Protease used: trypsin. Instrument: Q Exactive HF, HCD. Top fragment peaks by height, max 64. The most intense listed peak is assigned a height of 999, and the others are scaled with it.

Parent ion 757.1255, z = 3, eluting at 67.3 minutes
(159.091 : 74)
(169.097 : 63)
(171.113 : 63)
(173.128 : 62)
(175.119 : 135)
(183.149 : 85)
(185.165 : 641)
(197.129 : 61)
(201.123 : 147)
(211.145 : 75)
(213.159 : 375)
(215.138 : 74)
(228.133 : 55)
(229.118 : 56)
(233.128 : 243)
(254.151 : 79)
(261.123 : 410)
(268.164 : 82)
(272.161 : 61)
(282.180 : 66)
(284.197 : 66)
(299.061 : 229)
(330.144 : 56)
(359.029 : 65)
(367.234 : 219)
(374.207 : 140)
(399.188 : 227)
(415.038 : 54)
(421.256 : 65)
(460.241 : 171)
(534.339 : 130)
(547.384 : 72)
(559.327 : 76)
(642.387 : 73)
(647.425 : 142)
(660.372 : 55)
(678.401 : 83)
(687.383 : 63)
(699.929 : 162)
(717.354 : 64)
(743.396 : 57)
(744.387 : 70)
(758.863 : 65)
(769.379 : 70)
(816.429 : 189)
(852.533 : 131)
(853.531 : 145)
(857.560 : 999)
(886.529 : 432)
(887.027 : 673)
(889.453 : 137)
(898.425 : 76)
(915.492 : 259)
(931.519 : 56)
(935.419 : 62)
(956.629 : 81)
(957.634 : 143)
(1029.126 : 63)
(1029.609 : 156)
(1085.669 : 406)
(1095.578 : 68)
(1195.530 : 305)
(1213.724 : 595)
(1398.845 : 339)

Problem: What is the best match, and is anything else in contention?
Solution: IVATLPYIK[Carbamidomethyl]QEVPIIIVFR
Confidence: 90%

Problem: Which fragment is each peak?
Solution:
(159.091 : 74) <?>
(169.097 : 63) <?>
(171.113 : 63) <int(VA)>
(173.128 : 62) <?>
(175.119 : 135) <y_1>
(183.149 : 85) <int(LP-CO)>
(185.165 : 641) <a_2>
(197.129 : 61) <int(VP)>
(201.123 : 147) <int(EV-CO)>
(211.145 : 75) <int(LP)>
(213.159 : 375) <b_2>
(215.138 : 74) <int(TL)>
(228.133 : 55) <?>
(229.118 : 56) <int(EV)>
(233.128 : 243) <int(PY-CO)>
(254.151 : 79) <int(VAT-H2O)>
(261.123 : 410) <int(PY)>
(268.164 : 82) <?>
(272.161 : 61) <int(VAT)>
(282.180 : 66) <?>
(284.197 : 66) <b_3>
(299.061 : 229) <?>
(330.144 : 56) <?>
(359.029 : 65) <?>
(367.234 : 219) <b_4-H2O>
(374.207 : 140) <int(LPY)>
(399.188 : 227) <?>
(415.038 : 54) <?>
(421.256 : 65) <y_3>
(460.241 : 171) <?>
(534.339 : 130) <y_4>
(547.384 : 72) <?>
(559.327 : 76) <int(PYIK[Carbamidomethyl])>
(642.387 : 73) <?>
(647.425 : 142) <y_5>
(660.372 : 55) <?>
(678.401 : 83) <?>
(687.383 : 63) <int(PYIK[Carbamidomethyl]Q)>
(699.929 : 162) <y_11++>
(717.354 : 64) <?>
(743.396 : 57) <?>
(744.387 : 70) <?>
(758.863 : 65) <?>
(769.379 : 70) <?>
(816.429 : 189) <int(PYIK[Carbamidomethyl]QE)>
(852.533 : 131) <?>
(853.531 : 145) <?>
(857.560 : 999) <y_7>
(886.529 : 432) <y_14++>
(887.027 : 673) <y_14++ isotope>
(889.453 : 137) <?>
(898.425 : 76) <?>
(915.492 : 259) <?>
(931.519 : 56) <?>
(935.419 : 62) <?>
(956.629 : 81) <y_8>
(957.634 : 143) <?>
(1029.126 : 63) <?>
(1029.609 : 156) <?>
(1085.669 : 406) <y_9>
(1095.578 : 68) <?>
(1195.530 : 305) <?>
(1213.724 : 595) <y_10>
(1398.845 : 339) <y_11>

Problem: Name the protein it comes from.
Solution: DNA-directed RNA polymerase II subunit RPB2 (POLR2B, P30876), residues 256 to 274.

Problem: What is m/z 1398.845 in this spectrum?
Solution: Peak at m/z 1398.845, assigned y_11: the last 11 residues (KQEVPIIIVFR), charge 1+.

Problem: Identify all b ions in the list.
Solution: b2 and b3.

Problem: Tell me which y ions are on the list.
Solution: y1, y3, y4, y5, y7, y8, y9, y10, y11 and y14.